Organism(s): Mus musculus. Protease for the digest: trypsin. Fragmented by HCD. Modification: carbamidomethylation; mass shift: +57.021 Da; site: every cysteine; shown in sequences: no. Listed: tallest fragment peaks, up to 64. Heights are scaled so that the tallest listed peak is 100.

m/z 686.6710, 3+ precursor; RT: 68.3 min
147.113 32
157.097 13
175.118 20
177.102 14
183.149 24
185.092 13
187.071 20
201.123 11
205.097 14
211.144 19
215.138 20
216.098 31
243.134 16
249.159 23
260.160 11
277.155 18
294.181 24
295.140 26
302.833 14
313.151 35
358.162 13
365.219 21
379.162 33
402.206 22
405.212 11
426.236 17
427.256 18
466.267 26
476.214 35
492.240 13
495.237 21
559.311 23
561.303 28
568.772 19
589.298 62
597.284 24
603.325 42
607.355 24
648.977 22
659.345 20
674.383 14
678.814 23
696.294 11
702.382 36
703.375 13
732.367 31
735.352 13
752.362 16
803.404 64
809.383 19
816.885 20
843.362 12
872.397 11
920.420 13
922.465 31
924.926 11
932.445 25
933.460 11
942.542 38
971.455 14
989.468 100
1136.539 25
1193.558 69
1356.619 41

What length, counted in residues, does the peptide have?
18 residues.

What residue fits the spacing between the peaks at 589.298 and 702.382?
Spacing 113.084 -> leucine or isoleucine (L/I), residue mass 113.084.

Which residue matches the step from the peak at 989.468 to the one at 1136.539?
Observed difference: 147.071. Matching residue: phenylalanine (F). Residue mass: 147.068.

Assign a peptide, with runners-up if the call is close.
LPSQYLYGFGEAEHTAFK - firm, 99%

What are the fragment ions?
y1 (147.11); PS-CO internal (157.10); GF-CO internal (177.10); a2 (183.15); PS internal (185.09); GE internal (187.07); GF internal (205.10); b2 (211.14); SQ internal (216.10); y2-NH3 (277.16); y2 (294.18); PSQ-H2O internal (295.14); PSQ internal (313.15); y3 (365.22); SQY internal (379.16); y7²⁺ (402.21); QYL internal (405.21); b4 (426.24); y4 (466.27); PSQY internal (476.21); y9²⁺ (495.24); a5 (561.30); y10²⁺ (568.77); b5 (589.30); y11²⁺ (597.28); y5 (603.33); y17³⁺ (648.98); a6 (674.38); y12²⁺ (678.81); b6 (702.38); y6 (732.37); y13²⁺ (735.35); PSQYLY internal (752.36); y7 (803.40); y14²⁺ (816.89); y15-NH3²⁺ (872.40); b8 (922.47); y8 (932.45); y9-H2O (971.46); y9 (989.47); y10 (1136.54); y11 (1193.56); y12 (1356.62)